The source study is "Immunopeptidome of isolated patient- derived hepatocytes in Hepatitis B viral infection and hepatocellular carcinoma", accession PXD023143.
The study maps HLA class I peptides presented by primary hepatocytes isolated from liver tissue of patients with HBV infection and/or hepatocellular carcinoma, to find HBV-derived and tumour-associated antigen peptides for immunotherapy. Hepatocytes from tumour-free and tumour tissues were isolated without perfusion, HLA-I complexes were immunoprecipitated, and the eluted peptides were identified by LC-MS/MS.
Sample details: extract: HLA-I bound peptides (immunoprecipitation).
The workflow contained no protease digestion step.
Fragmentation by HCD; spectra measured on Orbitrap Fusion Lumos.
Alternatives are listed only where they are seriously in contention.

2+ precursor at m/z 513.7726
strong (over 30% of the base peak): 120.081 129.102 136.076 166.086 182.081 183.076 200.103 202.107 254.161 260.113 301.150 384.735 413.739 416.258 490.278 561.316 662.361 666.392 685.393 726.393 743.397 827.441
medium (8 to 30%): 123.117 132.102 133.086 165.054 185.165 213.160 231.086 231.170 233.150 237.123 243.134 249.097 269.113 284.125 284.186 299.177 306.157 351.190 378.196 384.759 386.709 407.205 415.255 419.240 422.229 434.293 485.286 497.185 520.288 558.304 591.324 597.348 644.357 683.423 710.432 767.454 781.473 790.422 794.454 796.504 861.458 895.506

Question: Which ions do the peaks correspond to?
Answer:
- 166.086: y1
- 237.123: y2
- 558.304: y5
- 726.393: y7
- 827.441: y8
- 200.103: b2
- 301.150: b3
- 790.422: b8
- 861.458: b9
- 183.076: b2-17
- 284.125: b3-17
- 351.190: b7-18^2
- 386.709: b8-18^2
- 422.229: b9-18^2
- 306.157: int(PAH)
- 407.205: int(TPAH)
- 419.240: int(PAHI)
- 490.278: int(PAHIA)
- 561.316: int(PAHIAA)
- 120.081: immonium F

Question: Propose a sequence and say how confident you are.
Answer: AQTPAHIAAF (99%)

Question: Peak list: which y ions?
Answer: y1, y2, y5, y7 and y8.